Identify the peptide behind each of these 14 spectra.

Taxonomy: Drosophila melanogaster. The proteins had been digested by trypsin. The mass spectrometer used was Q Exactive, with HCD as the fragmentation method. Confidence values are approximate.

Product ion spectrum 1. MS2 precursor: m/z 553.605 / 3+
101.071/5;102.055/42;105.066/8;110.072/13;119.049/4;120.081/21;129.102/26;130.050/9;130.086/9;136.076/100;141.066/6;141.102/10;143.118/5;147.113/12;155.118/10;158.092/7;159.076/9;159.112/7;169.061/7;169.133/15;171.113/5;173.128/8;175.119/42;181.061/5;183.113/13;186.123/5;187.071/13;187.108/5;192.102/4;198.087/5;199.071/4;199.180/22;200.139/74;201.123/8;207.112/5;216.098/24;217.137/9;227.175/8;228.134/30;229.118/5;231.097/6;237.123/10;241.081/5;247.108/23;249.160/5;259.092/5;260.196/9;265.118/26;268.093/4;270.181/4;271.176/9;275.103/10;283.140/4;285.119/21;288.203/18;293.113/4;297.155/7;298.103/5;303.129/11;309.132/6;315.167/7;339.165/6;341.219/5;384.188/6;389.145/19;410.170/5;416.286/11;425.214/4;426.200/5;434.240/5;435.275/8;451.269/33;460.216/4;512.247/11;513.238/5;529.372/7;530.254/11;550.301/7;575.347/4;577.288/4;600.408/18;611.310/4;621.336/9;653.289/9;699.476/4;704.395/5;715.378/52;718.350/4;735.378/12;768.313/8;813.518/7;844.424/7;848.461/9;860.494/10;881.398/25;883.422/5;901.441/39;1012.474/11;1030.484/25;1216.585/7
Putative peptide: NISQSVEGEYTYLR
Estimated confidence: 99%
Competing matches: nothing close
Fragment matches: 136.076: immonium Y, 200.139: a2, 715.378: y5, 102.055: immonium E, 175.119: y1, 901.441: y7, 451.269: y3, 228.134: b2, 265.118: int(YT), 1030.484: y8, 216.098: int(SQ), 247.108: int(YT-18), 285.119: int(SQS-18), 288.203: y2, 187.071: int(EG), 183.113: int(IS-18), 1012.474: y8-18, 303.129: int(SQS), 530.254: b5, 512.247: b5-18, 237.123: int(YT-28), 275.103: int(EY-18), 271.176: y2-17, 159.076: int(EG-28), 173.128: int(IS-28), 201.123: int(IS), 159.112: int(SV-28), 158.092: y1-17, 297.155: b3-18, 169.061: int(EG-18), 1216.585: y10, 315.167: b3, 844.424: y6, 434.240: y3-17, 229.118: int(VE), 426.200: b4-17, 101.071: immonium Q, 187.108: int(SV), 198.087: int(SQ-18), 611.310: b6-18, 425.214: b4-18, 293.113: int(EY)

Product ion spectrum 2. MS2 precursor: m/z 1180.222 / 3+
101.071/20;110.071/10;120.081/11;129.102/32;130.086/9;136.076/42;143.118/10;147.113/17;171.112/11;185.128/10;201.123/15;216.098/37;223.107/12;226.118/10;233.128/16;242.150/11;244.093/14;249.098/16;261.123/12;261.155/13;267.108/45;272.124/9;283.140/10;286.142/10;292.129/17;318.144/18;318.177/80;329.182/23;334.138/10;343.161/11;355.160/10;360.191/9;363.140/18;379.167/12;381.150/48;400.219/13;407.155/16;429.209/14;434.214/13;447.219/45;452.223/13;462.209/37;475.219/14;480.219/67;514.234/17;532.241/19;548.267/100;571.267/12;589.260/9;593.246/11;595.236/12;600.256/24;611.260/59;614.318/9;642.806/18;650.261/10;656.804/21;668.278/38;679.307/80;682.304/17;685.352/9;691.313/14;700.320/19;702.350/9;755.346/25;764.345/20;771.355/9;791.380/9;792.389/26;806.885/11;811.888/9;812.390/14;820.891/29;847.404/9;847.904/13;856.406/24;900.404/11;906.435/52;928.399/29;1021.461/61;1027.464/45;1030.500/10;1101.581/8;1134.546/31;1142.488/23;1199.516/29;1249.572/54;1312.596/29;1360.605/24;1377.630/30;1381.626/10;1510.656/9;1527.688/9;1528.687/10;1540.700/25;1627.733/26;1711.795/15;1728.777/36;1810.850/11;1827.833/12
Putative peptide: EHNVMGPYVDGLSQLAVTSYQDIDNLMTEGNK
Estimated confidence: 99%
Competing matches: nothing close
Fragment matches: 548.267: y5, 679.307: y6, 318.177: y3, 480.219: b4, 1021.461: y9, 611.260: b5, 1249.572: y11, 906.435: y8, 381.150: b3, 267.108: b2, 1027.464: b9, 447.219: y4, 136.076: immonium Y, 668.278: b6, 216.098: int(SQ), 462.209: b4-18, 1728.777: y15, 129.102: y1-18, 1134.546: y10, 1377.630: y12, 928.399: b8, 1312.596: b12, 820.891: b15(2+), 1199.516: b11, 1627.733: y14, 792.389: y7, 1540.700: y13, 755.346: b14-18(2+), 600.256: b11(2+), 1360.605: y12-17, 856.406: b16(2+), 329.182: int(LSQ), 1142.488: b10, 656.804: b12(2+), 764.345: b14(2+), 101.071: immonium Q, 532.241: int(PYVDG), 700.320: b13(2+), 363.140: b3-18, 318.144: int(GPY), 514.234: b9(2+), 147.113: y1, 292.129: int(YQ), 407.155: int(YQD), 249.098: b2-18, 233.128: int(PY-28), 201.123: int(LS), 1711.795: b16, 244.093: int(QD), 812.390: b15-18(2+) isotope, 691.313: b13-18(2+), 429.209: y4-18, 475.219: int(PYVD), 400.219: int(SQLA), 452.223: a4, 261.155: y2, 847.904: b16-17(2+), 261.123: int(PY), 1827.833: y16, 900.404: a8, 171.112: int(GL), 343.161: int(IDN), 593.246: b5-18, 242.150: int(QL), 143.118: int(GL-28), 286.142: int(DGL), 1381.626: b13-18, 110.071: immonium H, 185.128: int(LA), 1528.687: b14 isotope, 811.888: b15-18(2+), 130.086: y1-17, 847.404: b16-18(2+), 1510.656: b14-17, 360.191: int(PYV), 1527.688: b14, 272.124: int(VDG)

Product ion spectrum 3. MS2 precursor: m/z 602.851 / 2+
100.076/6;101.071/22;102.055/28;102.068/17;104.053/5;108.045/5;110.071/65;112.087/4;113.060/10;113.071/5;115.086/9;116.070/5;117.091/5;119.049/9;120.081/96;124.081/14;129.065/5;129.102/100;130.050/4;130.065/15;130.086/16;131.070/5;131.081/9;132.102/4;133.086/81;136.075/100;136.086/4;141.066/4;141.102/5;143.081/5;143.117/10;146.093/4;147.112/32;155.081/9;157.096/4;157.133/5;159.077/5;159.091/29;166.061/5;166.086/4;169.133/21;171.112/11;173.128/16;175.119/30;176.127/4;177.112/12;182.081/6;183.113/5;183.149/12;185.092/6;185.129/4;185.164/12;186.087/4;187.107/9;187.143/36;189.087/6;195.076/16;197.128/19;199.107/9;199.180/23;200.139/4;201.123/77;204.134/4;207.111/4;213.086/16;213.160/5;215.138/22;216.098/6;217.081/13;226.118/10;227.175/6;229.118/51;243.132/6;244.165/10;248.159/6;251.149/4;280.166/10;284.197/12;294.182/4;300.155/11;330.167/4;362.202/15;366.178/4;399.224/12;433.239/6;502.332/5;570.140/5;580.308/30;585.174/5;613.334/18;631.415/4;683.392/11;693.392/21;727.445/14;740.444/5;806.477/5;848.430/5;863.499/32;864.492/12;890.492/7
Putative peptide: DLIGLIFANTK
Estimated confidence: 99%
Competing matches: nothing close
Fragment matches: 129.102: y1-18, 120.081: immonium F, 201.123: a2, 229.118: b2, 147.112: y1, 863.499: y8, 580.308: y5, 693.392: y6, 130.086: y1-17, 362.202: y3, 399.224: b4, 284.197: int(LIG), 248.159: y2, 433.239: y4, 806.477: y7

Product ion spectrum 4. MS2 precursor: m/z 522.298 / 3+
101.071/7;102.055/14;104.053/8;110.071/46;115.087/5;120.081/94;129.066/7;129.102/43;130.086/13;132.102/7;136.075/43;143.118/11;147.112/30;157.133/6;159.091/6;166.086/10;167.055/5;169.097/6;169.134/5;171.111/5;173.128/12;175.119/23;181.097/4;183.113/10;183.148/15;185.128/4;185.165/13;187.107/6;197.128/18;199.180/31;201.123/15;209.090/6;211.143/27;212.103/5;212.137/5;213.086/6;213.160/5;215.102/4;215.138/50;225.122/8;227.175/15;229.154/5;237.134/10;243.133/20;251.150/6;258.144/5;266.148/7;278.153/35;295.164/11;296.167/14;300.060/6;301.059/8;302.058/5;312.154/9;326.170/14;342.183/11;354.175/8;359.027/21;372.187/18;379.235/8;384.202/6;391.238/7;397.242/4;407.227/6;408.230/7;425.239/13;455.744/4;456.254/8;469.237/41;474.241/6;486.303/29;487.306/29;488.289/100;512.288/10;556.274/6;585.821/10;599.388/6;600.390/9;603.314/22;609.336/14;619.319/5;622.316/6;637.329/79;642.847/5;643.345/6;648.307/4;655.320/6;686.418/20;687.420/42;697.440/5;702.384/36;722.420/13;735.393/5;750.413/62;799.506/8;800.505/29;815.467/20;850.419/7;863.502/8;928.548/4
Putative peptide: KGGEPPALIVDPLMK
Estimated confidence: 99%
Competing matches: nothing close
Fragment matches: 488.289: y4, 637.329: b7, 750.413: b8, 129.102: y1-18, 469.237: b5, 702.384: y6, 278.153: y2, 147.112: y1, 603.314: y5, 815.467: y7, 372.187: b4, 102.055: immonium E, 609.336: a7, 326.170: int(DPL), 130.086: y1-17, 722.420: a8, 425.239: int(IVDP), 342.183: int(PLM), 312.154: int(VDP), 863.502: b9, 104.053: immonium M, 379.235: int(PPAL), 354.175: b4-18, 391.238: y3, 266.148: int(PPA), 169.097: b2-17, 619.319: b7-18, 928.548: y8

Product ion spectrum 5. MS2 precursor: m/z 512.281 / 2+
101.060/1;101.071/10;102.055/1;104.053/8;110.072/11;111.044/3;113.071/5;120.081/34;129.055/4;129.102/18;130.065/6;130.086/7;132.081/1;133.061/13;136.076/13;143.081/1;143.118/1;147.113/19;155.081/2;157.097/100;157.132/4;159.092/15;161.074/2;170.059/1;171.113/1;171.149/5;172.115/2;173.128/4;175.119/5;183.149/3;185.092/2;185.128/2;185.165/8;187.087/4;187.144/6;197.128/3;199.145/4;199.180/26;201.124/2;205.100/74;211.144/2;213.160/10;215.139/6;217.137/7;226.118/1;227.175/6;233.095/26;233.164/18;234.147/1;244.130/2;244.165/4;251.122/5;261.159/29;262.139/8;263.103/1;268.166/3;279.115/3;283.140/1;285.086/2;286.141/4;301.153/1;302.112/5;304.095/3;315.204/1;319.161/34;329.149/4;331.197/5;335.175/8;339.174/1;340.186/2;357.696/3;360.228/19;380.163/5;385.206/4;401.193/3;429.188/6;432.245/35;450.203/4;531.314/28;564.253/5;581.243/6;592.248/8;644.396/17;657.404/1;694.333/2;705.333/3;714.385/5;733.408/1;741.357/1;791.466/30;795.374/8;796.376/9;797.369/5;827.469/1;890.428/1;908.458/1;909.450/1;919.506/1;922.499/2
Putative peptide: TMFIVIGDK
Estimated confidence: 99%
Competing matches: nothing close
Fragment matches: 205.100: a2, 432.245: y4, 319.161: y3, 120.081: immonium F, 791.466: y7, 531.314: y5, 233.095: b2, 147.113: y1, 360.228: int(FIV), 129.102: y1-18, 644.396: y6, 104.053: immonium M, 262.139: y2, 130.086: y1-17, 380.163: b3, 286.141: int(IGD), 385.206: int(VIGD), 922.499: y8, 244.130: y2-18, 301.153: y3-18

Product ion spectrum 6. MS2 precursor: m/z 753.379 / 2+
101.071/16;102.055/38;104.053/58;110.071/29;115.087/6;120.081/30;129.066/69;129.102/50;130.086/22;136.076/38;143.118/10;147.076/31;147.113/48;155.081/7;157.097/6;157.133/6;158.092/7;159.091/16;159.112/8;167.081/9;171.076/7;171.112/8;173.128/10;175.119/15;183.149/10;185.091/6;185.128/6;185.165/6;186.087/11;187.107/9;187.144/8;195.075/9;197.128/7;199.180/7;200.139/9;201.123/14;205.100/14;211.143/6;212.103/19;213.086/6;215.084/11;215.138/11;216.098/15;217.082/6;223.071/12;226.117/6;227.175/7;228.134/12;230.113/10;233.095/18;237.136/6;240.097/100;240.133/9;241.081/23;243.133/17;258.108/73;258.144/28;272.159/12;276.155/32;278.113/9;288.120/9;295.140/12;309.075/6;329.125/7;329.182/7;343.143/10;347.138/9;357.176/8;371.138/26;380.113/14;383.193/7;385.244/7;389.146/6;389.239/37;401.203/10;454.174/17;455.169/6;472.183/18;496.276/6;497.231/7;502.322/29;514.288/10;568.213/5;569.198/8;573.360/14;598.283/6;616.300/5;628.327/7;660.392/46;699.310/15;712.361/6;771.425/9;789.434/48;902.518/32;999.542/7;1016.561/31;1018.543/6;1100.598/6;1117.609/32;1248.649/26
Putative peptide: EQMTNLESALLEK
Estimated confidence: 99%
Competing matches: nothing close
Fragment matches: 240.097: b2-18, 258.108: b2, 104.053: immonium M, 129.102: y1-18, 147.113: y1, 789.434: y7, 660.392: y6, 102.055: a1, 389.239: y3, 1117.609: y10, 276.155: y2, 902.518: y8, 1016.561: y9, 502.322: y4, 258.144: y2-18, 1248.649: y11, 371.138: b3-18, 241.081: b2-17, 130.086: y1-17, 472.183: b4-18, 233.095: int(MT), 243.133: int(LE), 101.071: immonium Q, 699.310: b6-18, 216.098: int(TN), 205.100: int(MT-28), 573.360: y5, 272.159: int(SAL), 228.134: int(NL), 215.138: int(LE-28), 215.084: int(MT-18), 401.203: int(LESA), 230.113: a2, 771.425: y7-18, 347.138: int(MTN), 288.120: int(ESA), 200.139: int(NL-28), 357.176: int(NLE), 227.175: int(LL), 199.180: int(LL-28), 385.244: int(SALL), 329.125: int(MTN-18), 999.542: y9-17, 329.182: int(TNL), 217.082: int(ES), 157.133: int(AL-28), 185.128: int(AL), 389.146: b3

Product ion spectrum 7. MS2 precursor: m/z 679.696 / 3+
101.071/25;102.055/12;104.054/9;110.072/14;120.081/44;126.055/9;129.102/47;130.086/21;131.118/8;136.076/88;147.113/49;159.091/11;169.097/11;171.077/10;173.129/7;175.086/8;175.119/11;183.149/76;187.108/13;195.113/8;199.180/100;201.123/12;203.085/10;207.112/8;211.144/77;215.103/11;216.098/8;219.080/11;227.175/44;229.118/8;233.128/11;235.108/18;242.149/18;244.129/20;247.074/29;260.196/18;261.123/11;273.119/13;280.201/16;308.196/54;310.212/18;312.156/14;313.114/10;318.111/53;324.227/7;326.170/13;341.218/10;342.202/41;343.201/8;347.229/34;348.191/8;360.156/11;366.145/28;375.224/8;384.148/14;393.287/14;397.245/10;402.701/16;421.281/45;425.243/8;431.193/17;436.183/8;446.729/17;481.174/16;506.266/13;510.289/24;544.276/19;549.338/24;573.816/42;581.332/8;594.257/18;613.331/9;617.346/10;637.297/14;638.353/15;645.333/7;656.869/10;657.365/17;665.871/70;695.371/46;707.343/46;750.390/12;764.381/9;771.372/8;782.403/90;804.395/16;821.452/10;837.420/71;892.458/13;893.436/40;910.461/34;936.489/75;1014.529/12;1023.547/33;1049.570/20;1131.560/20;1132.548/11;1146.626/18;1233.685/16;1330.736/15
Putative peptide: LLDMAYPPIIQSGGAYSLK
Estimated confidence: 99%
Competing matches: nothing close
Fragment matches: 199.180: a2, 782.403: y8, 136.076: immonium Y, 211.144: int(PI), 183.149: int(PI-28), 665.871: y13(2+), 308.196: int(PPI), 318.111: int(DMA), 147.113: y1, 129.102: y1-18, 695.371: y7, 707.343: b6, 421.281: int(PPII), 227.175: b2, 342.202: b3, 893.436: y9-17, 347.229: y3, 910.461: y9, 1023.547: y10, 247.074: int(DM), 366.145: int(MAY), 101.071: immonium Q, 549.338: int(PPIIQ), 510.289: y4, 130.086: y1-17, 544.276: b5, 242.149: int(IQ), 235.108: int(AY), 260.196: y2, 657.365: y13-17(2+), 446.729: y9-18(2+), 431.193: int(LDMA), 481.174: int(DMAY), 804.395: b7, 1233.685: y12, 1330.736: y13, 638.353: y6, 892.458: y9-18, 273.119: int(QSG), 201.123: int(SL), 1014.529: b9, 233.128: int(YP-28), 219.080: int(DM-28), 360.156: int(LDM), 261.123: int(YP), 656.869: y13-18(2+), 617.346: y12(2+), 203.085: int(MA), 104.054: immonium M, 195.113: int(PP), 581.332: y5, 216.098: int(QS), 348.191: y7(2+), 207.112: int(AY-28), 229.118: int(LD), 324.227: int(PII), 173.129: int(SL-28)

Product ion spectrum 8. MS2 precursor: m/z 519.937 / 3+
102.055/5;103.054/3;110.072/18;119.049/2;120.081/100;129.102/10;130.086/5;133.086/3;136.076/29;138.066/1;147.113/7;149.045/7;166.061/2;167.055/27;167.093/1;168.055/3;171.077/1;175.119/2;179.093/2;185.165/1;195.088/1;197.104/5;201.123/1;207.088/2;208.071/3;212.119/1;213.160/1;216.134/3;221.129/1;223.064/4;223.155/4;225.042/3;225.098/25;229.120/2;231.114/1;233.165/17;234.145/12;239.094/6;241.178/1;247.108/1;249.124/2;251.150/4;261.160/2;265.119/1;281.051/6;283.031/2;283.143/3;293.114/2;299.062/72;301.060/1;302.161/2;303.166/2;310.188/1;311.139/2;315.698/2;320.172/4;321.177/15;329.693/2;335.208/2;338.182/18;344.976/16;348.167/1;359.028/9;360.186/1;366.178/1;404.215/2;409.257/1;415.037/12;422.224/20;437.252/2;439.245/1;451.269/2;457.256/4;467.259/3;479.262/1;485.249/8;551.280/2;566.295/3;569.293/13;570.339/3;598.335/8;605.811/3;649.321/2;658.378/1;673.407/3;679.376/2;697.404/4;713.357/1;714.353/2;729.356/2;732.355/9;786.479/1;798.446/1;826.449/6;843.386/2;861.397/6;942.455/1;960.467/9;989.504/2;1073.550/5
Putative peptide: FLSHIVEYFTSSK
Estimated confidence: 99%
Competing matches: nothing close
Fragment matches: 120.081: immonium F, 136.076: immonium Y, 225.098: int(SH), 422.224: y4, 338.182: int(LSH), 110.072: immonium H, 233.165: a2, 321.177: y3, 569.293: y5, 234.145: y2, 129.102: y1-18, 960.467: y8, 732.355: y6, 485.249: b4, 598.335: b5, 147.113: y1, 861.397: y7, 826.449: b7, 1073.550: y9, 197.104: int(SH-28), 130.086: y1-17, 102.055: immonium E, 223.155: int(HI-28), 457.256: a4, 320.172: int(LSH-18), 251.150: int(HI), 697.404: b6, 605.811: y10(2+), 216.134: y2-18, 283.143: int(YF-28), 570.339: a5, 451.269: int(LSHI), 649.321: y11(2+), 437.252: int(SHIV), 311.139: int(YF), 404.215: y4-18, 714.353: y6-18, 207.088: int(SH-18), 249.124: int(FT), 303.166: y3-18, 551.280: y5-18, 261.160: b2, 989.504: b8, 843.386: y7-18, 229.120: int(VE), 293.114: int(EY), 265.119: int(EY-28), 221.129: int(FT-28), 231.114: int(FT-18), 201.123: int(LS), 185.165: int(IV-28), 213.160: int(IV), 942.455: y8-18, 798.446: a7, 479.262: int(HIVE)

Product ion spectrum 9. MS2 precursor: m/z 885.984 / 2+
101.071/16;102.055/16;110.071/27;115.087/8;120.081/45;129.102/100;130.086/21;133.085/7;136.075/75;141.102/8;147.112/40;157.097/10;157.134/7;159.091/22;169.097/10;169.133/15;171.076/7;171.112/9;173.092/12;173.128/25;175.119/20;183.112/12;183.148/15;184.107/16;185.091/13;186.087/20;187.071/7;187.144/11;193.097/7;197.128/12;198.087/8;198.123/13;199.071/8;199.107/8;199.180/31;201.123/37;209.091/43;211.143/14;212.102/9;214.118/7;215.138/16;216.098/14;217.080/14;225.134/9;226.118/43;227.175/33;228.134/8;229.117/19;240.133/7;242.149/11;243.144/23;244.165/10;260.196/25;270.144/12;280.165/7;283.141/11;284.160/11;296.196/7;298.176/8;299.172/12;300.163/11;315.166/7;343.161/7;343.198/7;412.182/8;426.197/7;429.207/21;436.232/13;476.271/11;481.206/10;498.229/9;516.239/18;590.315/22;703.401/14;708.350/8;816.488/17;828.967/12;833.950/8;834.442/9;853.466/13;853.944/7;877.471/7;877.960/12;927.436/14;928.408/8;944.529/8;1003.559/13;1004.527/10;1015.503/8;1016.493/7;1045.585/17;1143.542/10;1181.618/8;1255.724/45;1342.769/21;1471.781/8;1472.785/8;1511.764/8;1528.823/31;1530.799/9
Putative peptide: NKGESPLTQLLNSEIK
Estimated confidence: 99%
Competing matches: nothing close
Fragment matches: 129.102: y1-18, 1255.724: y11, 226.118: b2-17, 147.112: y1, 1528.823: y14, 260.196: y2, 243.144: b2, 590.315: y5, 130.086: y1-17, 429.207: b4, 1342.769: y12, 516.239: b5, 816.488: y7, 1045.585: y9, 102.055: immonium E, 101.071: immonium Q, 703.401: y6, 828.967: y15(2+), 283.141: b3-17, 476.271: y4, 300.163: b3, 225.134: b2-18, 498.229: b5-18, 412.182: b4-17, 298.176: int(SPL), 1472.785: y13 isotope, 1511.764: b14, 1471.781: y13, 944.529: y8, 315.166: int(KGE), 280.165: int(SPL-18), 343.198: int(LTQ), 877.471: prec-17(2+)

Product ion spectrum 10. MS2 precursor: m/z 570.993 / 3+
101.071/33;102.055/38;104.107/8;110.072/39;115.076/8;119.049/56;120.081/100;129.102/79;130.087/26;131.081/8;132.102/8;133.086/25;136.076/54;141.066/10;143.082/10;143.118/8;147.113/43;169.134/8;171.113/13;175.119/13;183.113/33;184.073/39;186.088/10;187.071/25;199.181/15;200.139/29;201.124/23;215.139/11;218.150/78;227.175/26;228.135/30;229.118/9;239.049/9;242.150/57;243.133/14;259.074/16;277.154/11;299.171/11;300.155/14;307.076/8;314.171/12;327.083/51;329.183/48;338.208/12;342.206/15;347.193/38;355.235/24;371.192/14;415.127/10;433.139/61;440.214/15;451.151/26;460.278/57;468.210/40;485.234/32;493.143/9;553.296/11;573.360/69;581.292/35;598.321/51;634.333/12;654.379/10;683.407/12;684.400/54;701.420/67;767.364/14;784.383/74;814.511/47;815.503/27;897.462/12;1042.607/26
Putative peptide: LGEANIADIIQLLEAK
Estimated confidence: 99%
Competing matches: nothing close
Fragment matches: 129.102: y1-18, 218.150: y2, 784.383: b8, 573.360: y5, 701.420: y6, 460.278: y4, 242.150: int(IQ), 684.400: y6-17, 598.321: b6, 329.183: y3-18, 814.511: y7, 147.113: y1, 468.210: b5-17, 347.193: y3, 102.055: immonium E, 581.292: b6-17, 101.071: immonium Q, 485.234: b5, 228.135: int(NI), 200.139: y2-18, 227.175: int(II), 130.087: y1-17, 1042.607: y9, 187.071: int(GE), 355.235: int(IIQ), 201.124: y2-17, 342.206: y6-18(2+), 199.181: int(II-28), 300.155: b3, 243.133: int(LE), 767.364: b8-17, 371.192: b4, 171.113: b2, 314.171: int(LEA), 683.407: y6-18, 897.462: b9, 215.139: int(LE-28), 299.171: int(ANI), 186.088: int(AN), 229.118: int(DI), 143.118: a2

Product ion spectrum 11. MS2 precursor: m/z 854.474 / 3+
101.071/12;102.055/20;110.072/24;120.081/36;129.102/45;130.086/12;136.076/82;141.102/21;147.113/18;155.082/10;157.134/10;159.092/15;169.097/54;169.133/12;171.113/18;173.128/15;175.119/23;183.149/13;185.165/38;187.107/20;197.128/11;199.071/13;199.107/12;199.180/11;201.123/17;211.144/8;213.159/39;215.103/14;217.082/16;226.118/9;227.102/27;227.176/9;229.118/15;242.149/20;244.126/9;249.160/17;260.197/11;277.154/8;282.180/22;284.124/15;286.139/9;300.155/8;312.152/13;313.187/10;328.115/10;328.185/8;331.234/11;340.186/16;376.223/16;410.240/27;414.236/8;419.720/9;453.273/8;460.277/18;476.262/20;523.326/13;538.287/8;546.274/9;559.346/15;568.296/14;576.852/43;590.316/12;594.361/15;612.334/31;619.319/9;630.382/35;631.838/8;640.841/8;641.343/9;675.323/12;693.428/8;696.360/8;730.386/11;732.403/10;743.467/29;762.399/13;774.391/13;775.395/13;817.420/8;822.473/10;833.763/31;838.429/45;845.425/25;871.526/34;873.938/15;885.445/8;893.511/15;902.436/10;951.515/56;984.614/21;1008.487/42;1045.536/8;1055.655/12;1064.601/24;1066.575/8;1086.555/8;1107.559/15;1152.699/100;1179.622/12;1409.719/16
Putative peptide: LGDKPTPELLDTEPAIQIAVEALK
Estimated confidence: 99%
Competing matches: nothing close
Fragment matches: 1152.699: y11, 951.515: b9, 838.429: b8, 129.102: y1-18, 576.852: y11(2+), 630.382: y6, 871.526: y8, 612.334: b6, 743.467: y7, 410.240: int(PAIQ), 1064.601: b10, 282.180: int(PAI), 984.614: y9, 102.055: immonium E, 476.262: b9(2+), 460.277: y4, 147.113: y1, 171.113: b2, 1409.719: b13, 340.186: int(PEL), 559.346: y5, 594.361: int(PAIQIA), 568.296: int(PELLD), 523.326: int(PAIQI), 199.107: b4-17(2+), 101.071: immonium Q, 130.086: y1-17, 1179.622: b11, 1055.655: y10, 590.316: b11(2+), 331.234: y3, 260.197: y2, 313.187: int(AIQ), 641.343: b12(2+) isotope, 286.139: b3, 419.720: b8(2+), 696.360: b13-18(2+), 640.841: b12(2+), 300.155: int(AVE), 414.236: b4, 631.838: b12-18(2+), 453.273: int(PELL), 538.287: int(PTPEL)

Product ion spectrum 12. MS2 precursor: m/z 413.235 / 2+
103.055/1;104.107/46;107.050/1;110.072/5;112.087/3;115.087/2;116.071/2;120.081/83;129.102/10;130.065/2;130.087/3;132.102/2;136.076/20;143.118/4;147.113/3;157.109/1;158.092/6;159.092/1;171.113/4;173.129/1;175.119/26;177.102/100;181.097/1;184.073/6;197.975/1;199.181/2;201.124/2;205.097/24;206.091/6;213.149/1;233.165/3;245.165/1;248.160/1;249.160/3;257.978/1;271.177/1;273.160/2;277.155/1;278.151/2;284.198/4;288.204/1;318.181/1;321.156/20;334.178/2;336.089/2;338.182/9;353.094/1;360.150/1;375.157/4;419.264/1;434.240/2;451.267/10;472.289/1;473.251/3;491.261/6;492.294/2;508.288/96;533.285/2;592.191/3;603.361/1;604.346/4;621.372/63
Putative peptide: GFLGLYR
Estimated confidence: 99%
Competing matches: nothing close
Fragment matches: 177.102: a2, 508.288: y4, 120.081: immonium F, 621.372: y5, 175.119: y1, 205.097: b2, 136.076: immonium Y, 321.156: y2-17, 451.267: y3, 338.182: y2, 158.092: y1-17, 491.261: y4-17, 604.346: y5-17, 284.198: int(LGL), 171.113: int(LG), 143.118: int(LG-28), 249.160: int(LY-28), 112.087: immonium R-17, 434.240: y3-17, 334.178: int(GLY), 277.155: int(LY), 318.181: b3, 157.109: y1-18

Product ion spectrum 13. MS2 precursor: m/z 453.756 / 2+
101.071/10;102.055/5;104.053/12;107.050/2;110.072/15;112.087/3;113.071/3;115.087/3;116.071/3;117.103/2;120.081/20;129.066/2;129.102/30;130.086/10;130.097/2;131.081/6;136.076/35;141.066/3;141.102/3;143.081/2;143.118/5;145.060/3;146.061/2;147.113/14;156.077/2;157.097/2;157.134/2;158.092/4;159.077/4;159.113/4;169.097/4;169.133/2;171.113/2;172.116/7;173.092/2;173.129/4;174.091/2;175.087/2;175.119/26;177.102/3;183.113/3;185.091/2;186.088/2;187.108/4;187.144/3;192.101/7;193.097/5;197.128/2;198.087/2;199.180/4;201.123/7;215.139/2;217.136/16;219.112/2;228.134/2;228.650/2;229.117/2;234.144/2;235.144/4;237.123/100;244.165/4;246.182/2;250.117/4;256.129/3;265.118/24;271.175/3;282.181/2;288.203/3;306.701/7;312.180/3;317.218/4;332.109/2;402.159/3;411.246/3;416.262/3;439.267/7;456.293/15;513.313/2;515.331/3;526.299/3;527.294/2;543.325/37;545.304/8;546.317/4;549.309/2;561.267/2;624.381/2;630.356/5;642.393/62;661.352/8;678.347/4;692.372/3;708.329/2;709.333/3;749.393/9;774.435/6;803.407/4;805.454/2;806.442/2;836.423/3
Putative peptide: TYVSPALR
Estimated confidence: 99%
Competing matches: nothing close
Fragment matches: 237.123: a2, 642.393: y6, 543.325: y5, 136.076: immonium Y, 175.119: y1, 265.118: b2, 456.293: y4, 439.267: y4-17, 187.108: int(VS), 158.092: y1-17, 169.097: int(PA), 159.113: int(VS-28), 288.203: y2, 256.129: int(SPA), 271.175: y2-17, 526.299: y5-17, 141.102: int(PA-28), 112.087: immonium R-17, 185.091: int(SP), 624.381: y6-18, 805.454: y7, 157.097: int(SP-28), 282.181: int(PAL), 228.650: y4(2+)

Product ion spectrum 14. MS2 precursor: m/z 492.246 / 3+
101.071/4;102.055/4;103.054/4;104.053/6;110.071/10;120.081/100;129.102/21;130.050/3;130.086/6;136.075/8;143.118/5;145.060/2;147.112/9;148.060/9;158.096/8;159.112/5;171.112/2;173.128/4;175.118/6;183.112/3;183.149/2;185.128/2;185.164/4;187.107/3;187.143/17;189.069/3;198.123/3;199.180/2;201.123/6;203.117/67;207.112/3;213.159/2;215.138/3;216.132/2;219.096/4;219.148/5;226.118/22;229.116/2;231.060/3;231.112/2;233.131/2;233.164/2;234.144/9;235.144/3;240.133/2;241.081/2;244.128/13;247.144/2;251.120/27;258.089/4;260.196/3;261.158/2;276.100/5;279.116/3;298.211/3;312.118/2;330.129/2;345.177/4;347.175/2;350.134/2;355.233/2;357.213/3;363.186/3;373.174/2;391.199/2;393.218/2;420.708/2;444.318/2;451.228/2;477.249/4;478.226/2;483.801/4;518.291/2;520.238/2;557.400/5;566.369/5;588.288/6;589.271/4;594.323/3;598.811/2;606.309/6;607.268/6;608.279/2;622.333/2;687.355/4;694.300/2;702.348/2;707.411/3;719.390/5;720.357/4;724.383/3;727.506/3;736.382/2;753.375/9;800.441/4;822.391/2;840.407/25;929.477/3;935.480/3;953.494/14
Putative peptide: FMGSVLSFDKESK
Estimated confidence: 99%
Competing matches: nothing close
Fragment matches: 120.081: immonium F, 251.120: a2, 840.407: y7, 226.118: int(GSV-18), 129.102: y1-18, 953.494: y8, 244.128: int(GSV), 147.112: y1, 234.144: y2, 753.375: y6, 104.053: immonium M, 606.309: y5, 130.086: y1-17, 276.100: int(MGS), 258.089: int(MGS-18), 102.055: immonium E, 345.177: y3-18, 477.249: y8(2+), 363.186: y3, 935.480: y8-18, 279.116: b2, 357.213: int(GSVL), 520.238: int(FDKE), 598.811: y11(2+), 391.199: int(FDK), 478.226: int(SFDK), 216.132: y2-18, 822.391: y7-18, 420.708: y7(2+), 350.134: int(SFD)